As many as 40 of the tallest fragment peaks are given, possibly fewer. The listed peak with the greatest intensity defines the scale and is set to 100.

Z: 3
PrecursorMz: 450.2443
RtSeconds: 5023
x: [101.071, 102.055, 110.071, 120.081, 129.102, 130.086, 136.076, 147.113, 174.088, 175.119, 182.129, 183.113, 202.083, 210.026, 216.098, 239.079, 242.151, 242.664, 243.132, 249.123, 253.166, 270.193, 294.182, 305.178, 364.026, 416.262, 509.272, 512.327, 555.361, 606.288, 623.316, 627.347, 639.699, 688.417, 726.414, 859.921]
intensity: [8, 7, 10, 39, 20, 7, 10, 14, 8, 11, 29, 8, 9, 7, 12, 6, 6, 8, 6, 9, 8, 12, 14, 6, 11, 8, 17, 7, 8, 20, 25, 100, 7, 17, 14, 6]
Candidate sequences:
#1 IRLQ(deam)DVNSQFK	confident
Chemical formula: C59H97N17O19
Monoisotopic mass: 1347.7147 Da
Precursor error: -2.7 ppm
Bond coverage: 6 of 10
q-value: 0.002
Taxon: Saccharomyces cerevisiae
Peak labels: y1 at 147.113, y2 at 294.182, y4 at 509.272, y5 at 623.316, b2 at 270.193, b5 at 627.347, b6 at 726.414, y1-H2O at 129.102, y1-NH3 at 130.086, y5-NH3 at 606.288, b2-NH3 at 253.166, internal-NS-CO at 174.088, internal-NS at 202.083, internal-SQ at 216.098, Imm-Q at 101.071, Imm-F at 120.081

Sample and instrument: Taxonomy: Saccharomyces cerevisiae. Recorded for this sample: material: mitochondria. The proteins underwent trypsin digestion. Acquisition was done on Orbitrap Exploris 480.